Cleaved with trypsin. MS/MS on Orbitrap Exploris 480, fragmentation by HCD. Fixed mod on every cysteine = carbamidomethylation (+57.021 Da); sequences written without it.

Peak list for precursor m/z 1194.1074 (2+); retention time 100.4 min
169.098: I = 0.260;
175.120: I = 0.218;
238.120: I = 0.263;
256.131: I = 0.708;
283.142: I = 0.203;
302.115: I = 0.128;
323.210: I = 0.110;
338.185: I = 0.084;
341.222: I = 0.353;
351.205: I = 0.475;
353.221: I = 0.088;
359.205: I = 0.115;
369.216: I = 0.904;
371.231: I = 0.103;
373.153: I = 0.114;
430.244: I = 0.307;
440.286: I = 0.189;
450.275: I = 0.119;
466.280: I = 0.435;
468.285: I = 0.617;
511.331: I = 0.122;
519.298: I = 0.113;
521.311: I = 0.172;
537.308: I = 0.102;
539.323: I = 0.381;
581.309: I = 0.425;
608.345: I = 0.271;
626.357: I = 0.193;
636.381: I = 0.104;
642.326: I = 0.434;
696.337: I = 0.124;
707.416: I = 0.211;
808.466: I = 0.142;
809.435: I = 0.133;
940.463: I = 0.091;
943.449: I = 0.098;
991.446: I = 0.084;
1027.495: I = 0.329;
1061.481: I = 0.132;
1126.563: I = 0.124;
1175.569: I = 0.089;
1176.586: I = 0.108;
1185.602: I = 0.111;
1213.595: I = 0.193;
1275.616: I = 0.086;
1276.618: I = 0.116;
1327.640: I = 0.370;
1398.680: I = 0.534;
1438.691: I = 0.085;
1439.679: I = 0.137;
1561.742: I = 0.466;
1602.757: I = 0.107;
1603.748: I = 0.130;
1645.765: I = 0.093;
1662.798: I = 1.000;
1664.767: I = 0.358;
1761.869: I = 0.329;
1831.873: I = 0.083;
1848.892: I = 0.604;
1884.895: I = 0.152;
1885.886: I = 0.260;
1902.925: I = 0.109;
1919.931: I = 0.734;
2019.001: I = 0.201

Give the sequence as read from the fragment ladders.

Precursor at m/z 1194.1074 and 2+, hence neutral mass 2386.200 Da.

y series, C-terminal residue first, counted from water plus a proton (19.018):
y1 175.120: +156.102 = R
y2 338.185: +163.065 = Y
y3 466.280: +128.095 = K
y4 581.309: +115.029 = D
y5 696.337: +115.028 = D
y7 940.463: +244.126 = a mass that would fit F + P, or L/I + M
y8 1027.495: +87.032 = S
y9 1126.563: +99.068 = V
y10 1213.595: +87.032 = S
y11 1327.640: +114.045 = N
y12 1398.680: +71.040 = A
y13 1561.742: +163.062 = Y
y14 1662.798: +101.056 = T
y15 1761.869: +99.071 = V
y16 1848.892: +87.023 = S
y17 1919.931: +71.039 = A
y18 2019.001: +99.070 = V
What remains between the final y ion and the whole peptide (MH+)? 368.21 = a stretch of undetermined residues

b series, reading in from the N-terminus, initial value a proton (1.007):
b2 169.098: +168.091 = a mass that would fit A + P
b3 256.131: +87.033 = S
b4 369.216: +113.085 = L/I
b5 468.285: +99.069 = V
b6 539.323: +71.038 = A
b7 626.357: +87.034 = S

These singly charged ions give only part of the sequence: [168.091]SLVASVTYANSVS[244.126]DDKYR. Leu and Ile weigh the same, so both are written L.

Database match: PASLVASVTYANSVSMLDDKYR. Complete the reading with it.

PA weighs 168.090, for the gap of 168.091.
ML weighs 244.125, for the gap of 244.126.
Total: 2386.184 Da calculated, 2386.200 Da from the precursor.

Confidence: 0.98
Fragment annotation: y1 (175.12) | y2 (338.19) | y3 (466.28) | y4 (581.31) | y5 (696.34) | y7 (940.46) | y8 (1027.50) | y9 (1126.56) | y10 (1213.60) | y11 (1327.64) | y12 (1398.68) | y13 (1561.74) | y14 (1662.80) | y15 (1761.87) | y16 (1848.89) | y17 (1919.93) | y18 (2019.00) | b2 (169.10) | b3 (256.13) | b4 (369.22) | b5 (468.29) | b6 (539.32) | b7 (626.36) | y14-NH3 (1645.77) | y16-NH3 (1831.87) | b3-H2O (238.12) | b4-H2O (351.21) | b5-H2O (450.28) | b6-H2O (521.31) | b7-H2O (608.35) | b8-H2O (707.42) | b9-H2O (808.47) | a4 (341.22) | a6 (511.33) | precursor-NH3²⁺ (1185.60) | internal-ASLV (371.23)